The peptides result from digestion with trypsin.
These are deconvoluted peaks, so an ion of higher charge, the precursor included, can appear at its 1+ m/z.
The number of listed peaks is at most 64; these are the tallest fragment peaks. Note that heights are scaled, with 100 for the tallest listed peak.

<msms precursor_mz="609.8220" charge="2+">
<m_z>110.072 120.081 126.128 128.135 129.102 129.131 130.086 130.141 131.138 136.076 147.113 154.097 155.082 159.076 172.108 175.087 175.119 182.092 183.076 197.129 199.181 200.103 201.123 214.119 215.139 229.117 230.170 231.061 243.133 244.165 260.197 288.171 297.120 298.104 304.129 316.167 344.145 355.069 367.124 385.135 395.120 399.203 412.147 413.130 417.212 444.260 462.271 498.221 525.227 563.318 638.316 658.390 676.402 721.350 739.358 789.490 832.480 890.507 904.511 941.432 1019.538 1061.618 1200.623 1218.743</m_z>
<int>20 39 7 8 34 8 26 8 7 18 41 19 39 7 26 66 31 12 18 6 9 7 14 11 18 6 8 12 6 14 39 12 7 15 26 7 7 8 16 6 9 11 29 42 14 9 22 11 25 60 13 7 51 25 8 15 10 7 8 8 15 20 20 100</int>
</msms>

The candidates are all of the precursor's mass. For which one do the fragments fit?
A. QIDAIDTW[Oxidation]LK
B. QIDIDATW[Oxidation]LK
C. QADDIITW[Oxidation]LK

Final answer: C, QADDIITW[Oxidation]LK.

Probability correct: 90%
Peak labels: 147.11 is y1, 260.20 is y2, 462.27 is y3, 563.32 is y4, 676.40 is y5, 789.49 is y6, 904.51 is y7, 1019.54 is y8, 200.10 is b2, 129.10 is y1-18, 130.09 is y1-17, 444.26 is y3-18, 658.39 is y5-18, 182.09 is b2-18, 183.08 is b2-17, 297.12 is b3-18, 298.10 is b3-17, 412.15 is b4-18, 413.13 is b4-17, 525.23 is b5-18, 638.32 is b6-18, 739.36 is b7-18, 941.43 is b8-18, 172.11 is a2, 197.13 is int(IT-18), 201.12 is int(DI-28), 215.14 is int(IT), 229.12 is int(DI), 231.06 is int(DD), 288.17 is int(W[Oxidation]L-28), 304.13 is int(TW[Oxidation]), 316.17 is int(W[Oxidation]L), 344.15 is int(DDI), 399.20 is int(ITW[Oxidation]-18), 417.21 is int(ITW[Oxidation])